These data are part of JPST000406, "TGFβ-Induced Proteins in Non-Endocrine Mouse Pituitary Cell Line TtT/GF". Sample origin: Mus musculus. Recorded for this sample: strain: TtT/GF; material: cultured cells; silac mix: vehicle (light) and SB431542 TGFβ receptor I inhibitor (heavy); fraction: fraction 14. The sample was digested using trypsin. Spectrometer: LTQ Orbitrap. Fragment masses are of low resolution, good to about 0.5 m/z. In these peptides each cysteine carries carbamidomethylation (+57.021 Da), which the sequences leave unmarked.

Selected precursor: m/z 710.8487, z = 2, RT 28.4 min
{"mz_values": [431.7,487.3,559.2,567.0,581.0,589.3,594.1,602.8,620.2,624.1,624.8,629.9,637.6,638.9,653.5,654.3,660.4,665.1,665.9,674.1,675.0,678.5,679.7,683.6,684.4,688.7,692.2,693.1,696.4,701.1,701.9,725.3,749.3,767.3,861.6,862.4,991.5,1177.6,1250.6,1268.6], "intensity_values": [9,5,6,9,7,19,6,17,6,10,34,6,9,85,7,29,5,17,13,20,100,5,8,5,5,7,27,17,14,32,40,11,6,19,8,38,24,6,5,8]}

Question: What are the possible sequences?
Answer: TAAWEHAGGNTTAK(+6.02)
ID confidence: secure, 99%

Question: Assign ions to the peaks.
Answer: 431.7 (y9^2), 487.3 (y10-18^2), 559.2 (b5), 589.3 (y11^2), 624.8 (y12^2), 654.3 (y7), 660.4 (y13^2), 696.4 (b6), 701.9 (precursor-18^2), 725.3 (y8), 749.3 (b7-18), 767.3 (b7), 862.4 (y9), 991.5 (y10), 1177.6 (y11), 1250.6 (b13-18), 1268.6 (b13)

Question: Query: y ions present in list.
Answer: y7, y8, y9, y10, y11, y12 and y13.